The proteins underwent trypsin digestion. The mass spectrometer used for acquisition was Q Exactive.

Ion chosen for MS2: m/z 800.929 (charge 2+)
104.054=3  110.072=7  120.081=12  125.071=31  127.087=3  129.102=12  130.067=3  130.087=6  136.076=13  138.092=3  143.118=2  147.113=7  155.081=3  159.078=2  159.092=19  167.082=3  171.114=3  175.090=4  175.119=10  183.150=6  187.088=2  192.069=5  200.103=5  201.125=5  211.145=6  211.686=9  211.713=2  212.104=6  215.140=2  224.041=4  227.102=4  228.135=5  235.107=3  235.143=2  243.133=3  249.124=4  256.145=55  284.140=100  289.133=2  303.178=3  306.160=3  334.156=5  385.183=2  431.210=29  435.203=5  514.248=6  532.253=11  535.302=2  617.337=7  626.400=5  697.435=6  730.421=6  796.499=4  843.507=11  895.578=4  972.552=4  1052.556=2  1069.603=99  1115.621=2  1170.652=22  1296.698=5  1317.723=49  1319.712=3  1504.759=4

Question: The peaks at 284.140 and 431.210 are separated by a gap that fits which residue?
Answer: The match is phenylalanine (F): gap 147.070, residue mass 147.068.

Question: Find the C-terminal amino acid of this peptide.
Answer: Residue: arginine (R).

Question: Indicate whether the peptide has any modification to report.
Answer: No, none.

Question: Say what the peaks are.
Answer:
y1 +R: 175.119
y2 +Q: 303.178
y5 +TNV: 617.337
y6 +I: 730.421
y7 +L: 843.507
y8 +E: 972.552
y9 +P: 1069.603
y9^2: 535.302
y10 +T: 1170.652
y11 +F: 1317.723
b2 +PW: 284.140
b3 +F: 431.210
b4 +T: 532.253
b4-18: 514.248
a2: 256.145
int(IT): 215.140
int(PE): 227.102
int(VQ): 228.135
int(EL): 243.133
int(FT): 249.124
int(WF-28): 306.160
int(WF): 334.156
int(WFT): 435.203
immonium F: 120.081
immonium W: 159.092

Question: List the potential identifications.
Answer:
1) PWFTPELITNVQR: 0.99

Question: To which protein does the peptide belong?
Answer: Polyamine aminopropyltransferase (speE, P70998), residues 193 to 205.

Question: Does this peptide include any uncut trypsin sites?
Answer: The peptide contains none.

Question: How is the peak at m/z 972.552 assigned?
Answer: The m/z 972.552 peak is y8, meaning the last 8 residues (ELITNVQR), charge 1+.

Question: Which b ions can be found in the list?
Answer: b2, b3 and b4.